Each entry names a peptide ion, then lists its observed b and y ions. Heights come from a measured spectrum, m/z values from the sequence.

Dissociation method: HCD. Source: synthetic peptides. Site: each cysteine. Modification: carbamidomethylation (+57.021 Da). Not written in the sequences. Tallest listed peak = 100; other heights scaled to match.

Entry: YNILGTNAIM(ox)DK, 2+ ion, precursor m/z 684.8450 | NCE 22
1. (147.113, 2) "y1"
2. (262.140, 5) "y2"
3. (278.114, 98) "b2"
4. (391.198, 84) "b3"
5. (409.175, 13) "y3"
6. (489.750, 2) "y9^2+"
7. (504.282, 26) "b4"
8. (522.259, 7) "y4"
9. (546.292, 15) "y10^2+"
10. (561.303, 5) "b5"
11. (593.296, 6) "y5"
12. (603.313, 3) "y11^2+"
13. (662.351, 4) "b6"
14. (707.339, 11) "y6"
15. (776.394, 1) "b7"
16. (808.387, 14) "y7"
17. (865.408, 100) "y8"
18. (960.515, 6) "b9"
19. (978.492, 65) "y9"
20. (1091.577, 22) "y10"
21. (1107.550, 1) "b10"
22. (1205.620, 2) "y11"
23. (1222.577, 1) "b11"

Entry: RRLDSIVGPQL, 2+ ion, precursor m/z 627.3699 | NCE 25
1. (132.102, 13) "y1"
2. (313.210, 8) "b2"
3. (357.213, 20) "y3"
4. (414.235, 37) "y4"
5. (420.756, 9) "b7^2+"
6. (449.267, 7) "b8^2+"
7. (513.303, 28) "y5"
8. (541.320, 100) "b4"
9. (561.823, 49) "b10^2+"
10. (713.419, 58) "y7"
11. (840.505, 19) "b7"

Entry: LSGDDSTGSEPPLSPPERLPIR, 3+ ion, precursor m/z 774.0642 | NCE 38
1. (175.119, 88) "y1"
2. (201.123, 26) "b2"
3. (258.145, 7) "b3"
4. (373.172, 11) "b4"
5. (385.256, 22) "y3"
6. (489.298, 38) "y8^2+"
7. (498.340, 14) "y4"
8. (532.814, 16) "y9^2+"
9. (637.883, 100) "y11^2+"
10. (654.441, 12) "y5"
11. (686.409, 31) "y12^2+"
12. (873.481, 9) "y16^2+"
13. (977.589, 16) "y8"